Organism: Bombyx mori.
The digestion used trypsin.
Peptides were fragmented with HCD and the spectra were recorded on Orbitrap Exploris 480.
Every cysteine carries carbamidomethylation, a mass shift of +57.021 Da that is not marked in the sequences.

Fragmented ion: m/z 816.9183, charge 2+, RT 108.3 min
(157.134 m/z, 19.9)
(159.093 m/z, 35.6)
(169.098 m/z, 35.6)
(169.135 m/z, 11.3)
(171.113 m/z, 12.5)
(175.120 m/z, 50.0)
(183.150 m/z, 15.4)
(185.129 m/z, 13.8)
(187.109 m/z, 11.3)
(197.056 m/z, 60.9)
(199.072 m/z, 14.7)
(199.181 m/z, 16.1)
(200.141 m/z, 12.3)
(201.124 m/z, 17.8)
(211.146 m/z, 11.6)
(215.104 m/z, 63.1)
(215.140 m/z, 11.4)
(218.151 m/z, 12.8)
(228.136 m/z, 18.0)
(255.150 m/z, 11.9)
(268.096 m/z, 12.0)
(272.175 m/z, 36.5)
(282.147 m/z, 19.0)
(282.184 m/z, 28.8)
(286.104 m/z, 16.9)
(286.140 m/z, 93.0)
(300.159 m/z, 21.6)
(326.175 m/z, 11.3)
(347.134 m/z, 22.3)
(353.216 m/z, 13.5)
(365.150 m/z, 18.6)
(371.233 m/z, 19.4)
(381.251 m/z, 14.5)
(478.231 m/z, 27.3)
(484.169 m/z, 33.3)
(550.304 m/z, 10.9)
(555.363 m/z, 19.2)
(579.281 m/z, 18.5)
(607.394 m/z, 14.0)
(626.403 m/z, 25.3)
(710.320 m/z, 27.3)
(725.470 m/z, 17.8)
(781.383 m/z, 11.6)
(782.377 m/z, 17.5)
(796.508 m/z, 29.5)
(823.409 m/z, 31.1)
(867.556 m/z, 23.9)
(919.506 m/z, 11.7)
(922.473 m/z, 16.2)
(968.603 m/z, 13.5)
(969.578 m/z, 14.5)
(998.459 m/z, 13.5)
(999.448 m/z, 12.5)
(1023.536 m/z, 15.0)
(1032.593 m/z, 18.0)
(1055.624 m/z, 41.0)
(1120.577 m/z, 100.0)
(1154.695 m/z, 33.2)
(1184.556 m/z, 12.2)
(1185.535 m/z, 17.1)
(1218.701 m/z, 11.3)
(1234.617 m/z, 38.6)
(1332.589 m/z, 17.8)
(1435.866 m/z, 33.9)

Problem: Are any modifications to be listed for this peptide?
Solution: Yes, record deamidation on N2.

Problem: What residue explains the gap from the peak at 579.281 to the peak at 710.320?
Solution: Subtraction gives 131.039, which matches the residue mass of methionine (M) (131.040).

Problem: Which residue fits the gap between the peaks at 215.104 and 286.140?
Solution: Peak-to-peak difference 71.036; matches alanine (A), residue mass 71.037.

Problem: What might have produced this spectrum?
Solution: {"VN(deam)AINPTVIMTEMAK": 0.98}

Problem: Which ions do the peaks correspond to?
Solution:
| m/z | ion |
|---|---|
| 1120.577 | y10 |
| 286.140 | b3 |
| 215.104 | b2 |
| 1234.617 | y11 |
| 823.409 | y7 |
| 478.231 | y4 |
| 710.320 | y6 |
| 579.281 | y5 |
| 201.124 | y2-NH3 |
| 922.473 | y8 |
| 1023.536 | y9 |
| 218.151 | y2 |
| 200.141 | y2-H2O |
| 187.109 | a2 |